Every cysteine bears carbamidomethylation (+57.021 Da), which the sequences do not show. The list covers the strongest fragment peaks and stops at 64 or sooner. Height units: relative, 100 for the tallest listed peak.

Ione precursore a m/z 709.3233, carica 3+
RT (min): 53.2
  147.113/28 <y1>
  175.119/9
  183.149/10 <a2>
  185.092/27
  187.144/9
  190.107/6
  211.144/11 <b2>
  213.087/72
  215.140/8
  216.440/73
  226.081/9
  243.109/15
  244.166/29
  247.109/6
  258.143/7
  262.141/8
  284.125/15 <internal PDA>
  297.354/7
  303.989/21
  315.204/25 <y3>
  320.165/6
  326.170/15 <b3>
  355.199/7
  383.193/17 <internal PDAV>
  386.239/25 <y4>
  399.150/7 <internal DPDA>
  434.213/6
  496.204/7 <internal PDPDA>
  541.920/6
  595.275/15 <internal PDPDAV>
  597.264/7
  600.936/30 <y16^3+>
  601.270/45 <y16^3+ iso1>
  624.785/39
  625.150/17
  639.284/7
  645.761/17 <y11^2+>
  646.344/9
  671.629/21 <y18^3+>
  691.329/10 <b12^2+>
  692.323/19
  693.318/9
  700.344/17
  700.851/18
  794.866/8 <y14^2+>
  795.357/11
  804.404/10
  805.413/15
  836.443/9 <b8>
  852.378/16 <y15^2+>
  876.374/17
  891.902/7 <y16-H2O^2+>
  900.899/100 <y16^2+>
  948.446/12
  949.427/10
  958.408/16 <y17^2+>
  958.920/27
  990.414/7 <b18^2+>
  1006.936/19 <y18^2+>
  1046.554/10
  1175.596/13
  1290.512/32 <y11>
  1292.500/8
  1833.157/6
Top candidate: IPDPDAVKPDDW[Dioxidation]DEDAPAK (confidence 0.70)
Neutral mass: 2124.948 Da

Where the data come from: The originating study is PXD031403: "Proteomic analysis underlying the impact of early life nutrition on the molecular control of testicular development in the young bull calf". Source species: Bos taurus. Sample details: material: testes parenchyma. The digest was prepared with trypsin. The instrument in this experiment was Q Exactive; ions were fragmented by HCD.